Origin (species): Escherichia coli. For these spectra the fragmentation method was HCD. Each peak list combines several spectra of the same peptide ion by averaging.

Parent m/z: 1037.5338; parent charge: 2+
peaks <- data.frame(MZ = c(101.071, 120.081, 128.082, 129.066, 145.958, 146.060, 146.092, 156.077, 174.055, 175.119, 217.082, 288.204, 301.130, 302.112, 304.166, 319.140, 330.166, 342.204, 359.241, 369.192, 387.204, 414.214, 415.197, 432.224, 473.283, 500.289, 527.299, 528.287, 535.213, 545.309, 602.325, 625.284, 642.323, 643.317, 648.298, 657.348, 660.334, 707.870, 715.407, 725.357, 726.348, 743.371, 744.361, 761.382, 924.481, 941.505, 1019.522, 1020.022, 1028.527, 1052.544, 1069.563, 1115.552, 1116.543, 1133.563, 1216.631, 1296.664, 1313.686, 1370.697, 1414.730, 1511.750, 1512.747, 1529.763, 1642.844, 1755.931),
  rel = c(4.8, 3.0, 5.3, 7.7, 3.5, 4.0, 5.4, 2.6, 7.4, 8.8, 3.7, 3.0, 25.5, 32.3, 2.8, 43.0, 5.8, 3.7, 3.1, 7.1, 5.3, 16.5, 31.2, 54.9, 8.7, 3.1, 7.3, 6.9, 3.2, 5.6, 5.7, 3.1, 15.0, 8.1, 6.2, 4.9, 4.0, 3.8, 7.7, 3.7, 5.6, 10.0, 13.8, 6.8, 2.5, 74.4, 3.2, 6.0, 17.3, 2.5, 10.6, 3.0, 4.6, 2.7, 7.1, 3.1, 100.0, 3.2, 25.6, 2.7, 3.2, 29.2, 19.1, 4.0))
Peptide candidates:
  QW[Trp->Kynurenin]IIDTPFQPELENAIR (prob. 99%)
PTMs: oxidation to kynurenine on W2; Calculated monoisotopic mass: 2073.0531 Da; Intensity explained: 89%; Bonds covered: 14 of 16; Species: Escherichia coli
Peak annotations: 175.12 -> y1, 288.20 -> y2, 359.24 -> y3, 473.28 -> y4, 602.33 -> y5, 715.41 -> y6, 941.51 -> y8, 1069.56 -> y9, 1216.63 -> y10, 1313.69 -> y11, 657.35 -> y11^2, 1414.73 -> y12, 707.87 -> y12^2, 1529.76 -> y13, 1642.84 -> y14, 1755.93 -> y15, 319.14 -> b2, 432.22 -> b3, 545.31 -> b4, 660.33 -> b5, 761.38 -> b6, 1133.56 -> b9, 924.48 -> y8-NH3, 1052.54 -> y9-NH3, 1296.66 -> y11-NH3, 1511.75 -> y13-H2O, 301.13 -> b2-H2O, 302.11 -> b2-NH3, 414.21 -> b3-H2O, 415.20 -> b3-NH3, 527.30 -> b4-H2O, 528.29 -> b4-NH3, 642.32 -> b5-H2O, 743.37 -> b6-H2O, 744.36 -> b6-NH3, 1115.55 -> b9-H2O, 1116.54 -> b9-NH3, 101.07 -> a1, 1028.53 -> parent-H2O^2, 217.08 -> int(DT), 304.17 -> int(W[Trp->Kynurenin]I), 330.17 -> int(IDT), 342.20 -> int(IID), 120.08 -> F immonium, 643.32 -> b5-H2O iso1, 1512.75 -> y13-H2O iso1